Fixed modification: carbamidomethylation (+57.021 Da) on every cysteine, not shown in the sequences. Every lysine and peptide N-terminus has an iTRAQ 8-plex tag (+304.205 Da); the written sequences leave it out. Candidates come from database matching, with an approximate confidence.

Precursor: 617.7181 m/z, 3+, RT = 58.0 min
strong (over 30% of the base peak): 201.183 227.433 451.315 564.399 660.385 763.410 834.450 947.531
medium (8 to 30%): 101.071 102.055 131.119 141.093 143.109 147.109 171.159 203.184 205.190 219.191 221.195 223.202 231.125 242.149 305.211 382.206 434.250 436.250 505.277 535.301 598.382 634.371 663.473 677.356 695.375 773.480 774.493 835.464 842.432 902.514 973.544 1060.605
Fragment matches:
* 451.315 = y1
* 564.399 = y2
* 663.473 = y3
* 434.250 = b1
* 535.301 = b2
* 634.371 = b3
* 763.410 = b4
* 834.450 = b5
* 947.531 = b6
* 1060.605 = b7
* 774.493 = y4-17
* 242.149 = internal LQ
* 101.071 = immonium Q
* 102.055 = immonium E
* 305.211 = whole tag
First choice: ETVEALLQVLK, 99%
Modified residues: only the fixed ones | Chemical formula: C70[13C]14H147N19[15N]2O24 | Mass error: -0.7 ppm | Bonds covered: 10 of 10 | Organism: Capra hircus | Residues the ladder does not order: none

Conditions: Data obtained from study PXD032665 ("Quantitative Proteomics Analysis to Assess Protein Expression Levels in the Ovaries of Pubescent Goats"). The analysed material came from Capra hircus. Sample conditions: strain: Anhui white goat; material: ovary; itraq mix: prepubertal and pubertal ovaries. Digestion enzyme: trypsin. Measurements were performed with Q Exactive HF as the instrument.